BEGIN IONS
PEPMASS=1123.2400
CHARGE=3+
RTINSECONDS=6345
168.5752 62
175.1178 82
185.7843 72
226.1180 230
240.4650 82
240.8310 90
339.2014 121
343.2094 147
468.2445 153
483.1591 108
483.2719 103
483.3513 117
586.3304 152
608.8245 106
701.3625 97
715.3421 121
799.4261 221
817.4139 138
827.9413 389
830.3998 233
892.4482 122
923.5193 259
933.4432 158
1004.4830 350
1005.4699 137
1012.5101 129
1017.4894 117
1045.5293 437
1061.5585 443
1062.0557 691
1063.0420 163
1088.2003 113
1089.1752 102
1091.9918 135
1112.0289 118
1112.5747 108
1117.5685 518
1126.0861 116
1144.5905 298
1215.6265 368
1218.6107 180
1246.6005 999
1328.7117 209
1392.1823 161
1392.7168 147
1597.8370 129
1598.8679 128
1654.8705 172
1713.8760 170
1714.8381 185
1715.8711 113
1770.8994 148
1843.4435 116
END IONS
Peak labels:
175.1178,y1
343.2094,y3
586.3304,y6
701.3625,y7
830.3998,y8
1045.5293,y10
1144.5905,y11
1215.6265,y12
1328.7117,y13
1597.8370,y16
799.4261,y16 2+
1654.8705,y17
827.9413,y17 2+
892.4482,y18 2+
1061.5585,y21 2+
1126.0861,y22 2+
715.3421,b7
933.4432,b9
1004.4830,b10
1117.5685,b11
1246.6005,b12
1713.8760,b16
1770.8994,b17
1112.5747,b22 2+
1218.6107,a12
226.1180,int. PQ
339.2014,int. PQL
468.2445,int. LEPQ
1062.0557,y21 2+ M+1
ID: RAAEGTEFAALEPQLEGPTALAVSKEDATAPAR
Confidence in the match: 99%
Molecular formula: C145H235N41O51; Precursor error: -2.2 ppm; Order not shown by the fragments: R1-E7, F8-A9, P13-L15, P18-A20, S24-K25, A28-A30, P31-A32

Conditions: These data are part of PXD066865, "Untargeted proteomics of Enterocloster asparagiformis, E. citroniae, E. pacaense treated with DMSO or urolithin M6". Recorded for this sample: material: cell lysate; treatment: vehicle (DMSO); time: 4 h. The sample was digested using trypsin. Mass spectrometer: Orbitrap Fusion.